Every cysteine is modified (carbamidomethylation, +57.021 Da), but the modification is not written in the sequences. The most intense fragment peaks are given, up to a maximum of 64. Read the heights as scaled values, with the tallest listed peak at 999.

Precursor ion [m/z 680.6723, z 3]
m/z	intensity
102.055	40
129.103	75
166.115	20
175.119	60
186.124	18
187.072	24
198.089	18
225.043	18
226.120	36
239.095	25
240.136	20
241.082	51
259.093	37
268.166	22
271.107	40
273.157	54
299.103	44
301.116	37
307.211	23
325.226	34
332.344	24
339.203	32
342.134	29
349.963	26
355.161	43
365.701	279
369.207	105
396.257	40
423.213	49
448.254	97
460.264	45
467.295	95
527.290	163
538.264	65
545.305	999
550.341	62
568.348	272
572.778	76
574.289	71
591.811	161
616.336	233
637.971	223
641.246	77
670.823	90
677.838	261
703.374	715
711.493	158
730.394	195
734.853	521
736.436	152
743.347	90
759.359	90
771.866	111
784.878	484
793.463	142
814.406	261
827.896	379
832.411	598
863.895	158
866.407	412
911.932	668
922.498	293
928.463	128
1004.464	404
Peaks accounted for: 102.055 is immonium E; 175.119 is y1+; 187.072 is int GE; 226.120 is int PAG; 268.166 is int PVA; 273.157 is y5++; 301.116 is int GEN; 307.211 is b3-H2O+; 325.226 is b3+; 339.203 is int PVAA; 355.161 is int PAGE; 396.257 is b4+; 448.254 is y4+; 467.295 is b5+; 527.290 is y5-H2O+; 545.305 is y5+; 550.341 is b6-H2O+; 568.348 is b6+; 616.336 is y6+; 637.971 is y20+++; 703.374 is y7+; 736.436 is b8+; 793.463 is b9+; 814.406 is y8-H2O+; 832.411 is y8+; 922.498 is b10+; 1004.464 is y10+
Ranked matches:
1. KPVAATPAGENGDESAPTTAR | 99%
Modified residues: none
Formula: C84H138N26O33
Monoisotopic mass: 2038.9920 Da
Precursor mass error: +1.5 ppm
Explained intensity: 50%
Bond coverage: 15 of 20
Source protein: Hyaluronan/mRNA-binding protein domain-containing protein (PPAR00522_LOCUS22063, A0A7S0YTE5)
Observed mass: 2038.995 Da

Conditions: Source species: Polytomella sp. SAG 198.80. Sample details: strain: SAG 198.80; material: cells; medium: HAP medium with acetate (1 gC/L); time: exponential growth phase. The protease here was trypsin. For these measurements the instrument was Q Exactive HF.